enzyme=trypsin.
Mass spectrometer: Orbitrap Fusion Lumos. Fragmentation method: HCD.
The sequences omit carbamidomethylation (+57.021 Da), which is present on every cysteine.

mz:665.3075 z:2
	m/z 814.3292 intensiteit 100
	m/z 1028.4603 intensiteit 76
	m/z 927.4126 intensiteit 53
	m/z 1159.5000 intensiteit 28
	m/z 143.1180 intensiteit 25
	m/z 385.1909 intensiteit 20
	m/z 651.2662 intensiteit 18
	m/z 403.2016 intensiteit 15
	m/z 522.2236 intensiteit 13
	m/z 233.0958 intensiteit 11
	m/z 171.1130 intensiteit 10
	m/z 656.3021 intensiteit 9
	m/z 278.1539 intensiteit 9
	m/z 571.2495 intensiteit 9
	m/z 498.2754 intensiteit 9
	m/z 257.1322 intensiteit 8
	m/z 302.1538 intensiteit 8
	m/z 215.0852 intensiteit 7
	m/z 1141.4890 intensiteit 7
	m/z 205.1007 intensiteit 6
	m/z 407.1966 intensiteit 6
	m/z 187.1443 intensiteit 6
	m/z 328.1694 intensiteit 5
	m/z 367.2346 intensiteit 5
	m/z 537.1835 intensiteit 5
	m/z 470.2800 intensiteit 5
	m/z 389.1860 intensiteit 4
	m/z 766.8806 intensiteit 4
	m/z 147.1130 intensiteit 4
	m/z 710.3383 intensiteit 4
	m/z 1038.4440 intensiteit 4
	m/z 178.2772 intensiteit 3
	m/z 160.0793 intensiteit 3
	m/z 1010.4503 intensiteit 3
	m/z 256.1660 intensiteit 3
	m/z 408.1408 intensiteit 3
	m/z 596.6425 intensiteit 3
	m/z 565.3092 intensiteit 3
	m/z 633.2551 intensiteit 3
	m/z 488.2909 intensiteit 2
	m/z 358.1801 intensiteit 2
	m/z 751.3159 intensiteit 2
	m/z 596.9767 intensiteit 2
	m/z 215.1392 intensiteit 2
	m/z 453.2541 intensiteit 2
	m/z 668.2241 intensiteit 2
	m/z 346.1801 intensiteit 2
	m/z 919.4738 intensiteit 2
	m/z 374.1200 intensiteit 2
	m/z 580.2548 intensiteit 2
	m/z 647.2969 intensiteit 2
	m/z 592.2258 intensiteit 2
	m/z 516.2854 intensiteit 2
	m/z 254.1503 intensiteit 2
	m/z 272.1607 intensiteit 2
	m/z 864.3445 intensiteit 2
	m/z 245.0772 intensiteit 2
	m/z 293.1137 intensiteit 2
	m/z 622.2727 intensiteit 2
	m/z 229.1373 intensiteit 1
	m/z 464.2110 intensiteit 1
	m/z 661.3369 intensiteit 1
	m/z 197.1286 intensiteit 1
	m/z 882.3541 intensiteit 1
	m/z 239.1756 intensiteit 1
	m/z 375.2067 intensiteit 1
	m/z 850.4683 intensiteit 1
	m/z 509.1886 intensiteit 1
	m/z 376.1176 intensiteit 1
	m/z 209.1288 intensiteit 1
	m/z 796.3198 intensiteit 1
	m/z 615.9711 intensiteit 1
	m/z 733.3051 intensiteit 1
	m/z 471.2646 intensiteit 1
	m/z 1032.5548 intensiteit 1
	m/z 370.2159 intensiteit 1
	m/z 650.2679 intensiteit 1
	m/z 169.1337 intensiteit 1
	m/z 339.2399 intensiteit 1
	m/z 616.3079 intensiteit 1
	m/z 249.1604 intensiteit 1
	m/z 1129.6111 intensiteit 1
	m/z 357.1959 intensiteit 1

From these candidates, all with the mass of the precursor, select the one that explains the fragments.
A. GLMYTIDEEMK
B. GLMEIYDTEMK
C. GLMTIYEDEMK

Answer: C
Matched b and y ions per candidate: 9 for A, 8 for B and 15 for C.

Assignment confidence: high
Matched peaks:
ion	m/z
y1	147.1130
y2	278.1539
y3	407.1966
y4	522.2236
y5	651.2662
y6	814.3292
y7	927.4126
y7++	464.2110
y8	1028.4603
y9	1159.5000
y9++	580.2548
b2	171.1130
b3	302.1538
b4	403.2016
b5	516.2854
y3-H2O	389.1860
y5-H2O	633.2551
y6-H2O	796.3198
y8-H2O	1010.4503
y9-H2O	1141.4890
y9-H2O++	571.2495
b4-H2O	385.1909
b5-H2O	498.2754
b6-H2O	661.3369
a2	143.1180
a4	375.2067
a5	488.2909
parent-H2O++	656.3021
internal TI-CO	187.1443
internal TI-H2O	197.1286
internal MT-CO	205.1007
internal MT-H2O	215.0852
internal TI	215.1392
internal MT	233.0958
internal ED	245.0772
internal YE	293.1137
internal LMT-H2O	328.1694
internal LMT	346.1801
internal EDE	374.1200
internal DEM	376.1176
internal YED	408.1408
internal YEDE	537.1835